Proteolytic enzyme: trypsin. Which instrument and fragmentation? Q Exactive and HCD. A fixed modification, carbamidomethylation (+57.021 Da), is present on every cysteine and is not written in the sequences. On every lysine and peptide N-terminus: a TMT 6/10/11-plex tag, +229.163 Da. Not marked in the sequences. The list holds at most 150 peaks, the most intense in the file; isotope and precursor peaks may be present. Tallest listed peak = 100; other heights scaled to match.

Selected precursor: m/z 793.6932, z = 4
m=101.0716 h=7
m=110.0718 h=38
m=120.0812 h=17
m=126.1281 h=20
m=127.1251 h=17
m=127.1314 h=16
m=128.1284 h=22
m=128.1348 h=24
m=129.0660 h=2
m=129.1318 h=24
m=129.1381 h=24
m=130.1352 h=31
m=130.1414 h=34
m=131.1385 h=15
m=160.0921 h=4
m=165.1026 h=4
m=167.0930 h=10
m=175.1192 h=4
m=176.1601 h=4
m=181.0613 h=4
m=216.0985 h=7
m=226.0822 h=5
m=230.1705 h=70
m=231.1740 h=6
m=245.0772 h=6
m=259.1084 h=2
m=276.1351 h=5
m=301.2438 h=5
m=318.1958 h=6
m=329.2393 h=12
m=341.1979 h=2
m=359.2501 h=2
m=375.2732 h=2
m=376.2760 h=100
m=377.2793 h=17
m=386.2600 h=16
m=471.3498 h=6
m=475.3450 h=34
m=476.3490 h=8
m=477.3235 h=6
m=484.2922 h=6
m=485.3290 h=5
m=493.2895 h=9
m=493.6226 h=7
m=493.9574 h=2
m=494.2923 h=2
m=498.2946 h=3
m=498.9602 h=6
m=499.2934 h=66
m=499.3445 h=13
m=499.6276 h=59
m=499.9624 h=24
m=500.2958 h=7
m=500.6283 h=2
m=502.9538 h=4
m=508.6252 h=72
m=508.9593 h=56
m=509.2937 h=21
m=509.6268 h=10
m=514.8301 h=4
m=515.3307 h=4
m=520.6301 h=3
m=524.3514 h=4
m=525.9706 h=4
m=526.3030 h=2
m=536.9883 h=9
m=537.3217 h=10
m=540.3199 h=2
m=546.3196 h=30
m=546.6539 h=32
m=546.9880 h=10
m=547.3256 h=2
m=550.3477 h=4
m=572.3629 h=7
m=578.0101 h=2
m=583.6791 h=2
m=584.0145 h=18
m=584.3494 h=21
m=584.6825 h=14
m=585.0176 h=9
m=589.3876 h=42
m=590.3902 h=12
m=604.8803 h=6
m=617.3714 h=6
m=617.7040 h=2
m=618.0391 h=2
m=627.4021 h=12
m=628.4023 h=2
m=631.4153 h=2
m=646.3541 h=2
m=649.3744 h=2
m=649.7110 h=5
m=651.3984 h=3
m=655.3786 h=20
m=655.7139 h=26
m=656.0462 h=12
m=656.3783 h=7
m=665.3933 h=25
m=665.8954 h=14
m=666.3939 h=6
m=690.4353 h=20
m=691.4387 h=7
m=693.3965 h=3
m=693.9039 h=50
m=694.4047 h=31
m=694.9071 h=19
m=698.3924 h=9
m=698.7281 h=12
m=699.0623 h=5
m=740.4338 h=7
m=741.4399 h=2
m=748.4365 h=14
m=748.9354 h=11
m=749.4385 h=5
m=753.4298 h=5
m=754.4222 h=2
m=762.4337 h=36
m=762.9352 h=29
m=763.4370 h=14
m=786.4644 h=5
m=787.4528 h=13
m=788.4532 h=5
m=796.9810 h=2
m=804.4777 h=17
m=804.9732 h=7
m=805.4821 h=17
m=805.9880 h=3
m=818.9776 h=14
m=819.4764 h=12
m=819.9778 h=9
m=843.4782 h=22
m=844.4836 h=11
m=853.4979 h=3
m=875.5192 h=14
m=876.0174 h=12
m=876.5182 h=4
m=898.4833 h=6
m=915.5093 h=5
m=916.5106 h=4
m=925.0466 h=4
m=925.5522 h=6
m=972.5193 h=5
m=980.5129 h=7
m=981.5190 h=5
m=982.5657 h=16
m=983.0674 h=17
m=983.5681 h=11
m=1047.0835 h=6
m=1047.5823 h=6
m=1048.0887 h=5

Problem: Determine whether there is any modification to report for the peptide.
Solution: Modifications to report: none.

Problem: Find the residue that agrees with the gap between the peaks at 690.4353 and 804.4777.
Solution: With a residue mass of 114.0429, asparagine (N) matches the gap of 114.0424.

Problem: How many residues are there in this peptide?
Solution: 22 residues in total.

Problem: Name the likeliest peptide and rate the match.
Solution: VGIQTDEKGHILVDEFQNTNVK (0.90)

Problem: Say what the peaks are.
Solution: 101.0716 (Imm-Q), 110.0718 (Imm-H), 120.0812 (Imm-F), 126.1281 (reporter), 127.1251 (reporter), 127.1314 (reporter), 128.1284 (reporter), 128.1348 (reporter), 129.1318 (reporter), 129.1381 (reporter), 130.1352 (reporter), 130.1414 (reporter), 131.1385 (reporter), 216.0985 (internal-NT), 230.1705 (whole tag), 231.1740 (whole tag M+1), 245.0772 (internal-DE), 276.1351 (internal-FQ), 301.2438 (a1), 329.2393 (b1), 359.2501 (y1-NH3), 376.2760 (y1), 377.2793 (y1 M+1), 386.2600 (b2), 471.3498 (a3), 475.3450 (y2), 476.3490 (y2 M+1), 499.3445 (b3), 508.6252 (b10^3), 508.9593 (b10^3 M+1), 509.2937 (b10^3 M+2), 509.6268 (b10^3 M+3), 546.3196 (b11^3), 546.6539 (b11^3 M+1), 546.9880 (b11^3 M+2), 547.3256 (b11^3 M+3), 572.3629 (y3-NH3), 584.0145 (b12^3), 584.3494 (b12^3 M+1), 584.6825 (b12^3 M+2), 585.0176 (b12^3 M+3), 589.3876 (y3), 590.3902 (y3 M+1), 627.4021 (b4), 628.4023 (b4 M+1), 655.3786 (b14^3), 655.7139 (b14^3 M+1), 656.0462 (b14^3 M+2), 656.3783 (b14^3 M+3), 665.3933 (b8^2), 665.8954 (b8^2 M+1), 666.3939 (b8^2 M+2), 690.4353 (y4), 691.4387 (y4 M+1), 693.9039 (b9^2), 694.4047 (b9^2 M+1), 694.9071 (b9^2 M+2), 698.3924 (b15^3), 698.7281 (b15^3 M+1), 699.0623 (b15^3 M+2), 753.4298 (b10-H2O^2), 762.4337 (b10^2), 762.9352 (b10^2 M+1), 763.4370 (b10^2 M+2), 786.4644 (y5-H2O), 787.4528 (y5-NH3), 788.4532 (y5-NH3 M+1), 804.4777 (y5), 805.4821 (y5 M+1), 818.9776 (b11^2), 819.4764 (b11^2 M+1), 819.9778 (b11^2 M+2), 843.4782 (b6), 844.4836 (b6 M+1), 875.5192 (b12^2), 876.0174 (b12^2 M+1), 876.5182 (b12^2 M+2), 915.5093 (y6-NH3), 916.5106 (y6-NH3 M+1), 925.0466 (b13^2), 925.5522 (b13^2 M+1), 972.5193 (b7), 982.5657 (b14^2), 983.0674 (b14^2 M+1), 983.5681 (b14^2 M+2), 1047.0835 (b15^2), 1047.5823 (b15^2 M+1), 1048.0887 (b15^2 M+2)

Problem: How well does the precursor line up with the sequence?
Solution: -3.4 ppm, based on a calculated m/z of 793.6959.

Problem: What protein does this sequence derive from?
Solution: Glutathione reductase, mitochondrial (Gsr, P47791), residues 325 to 346.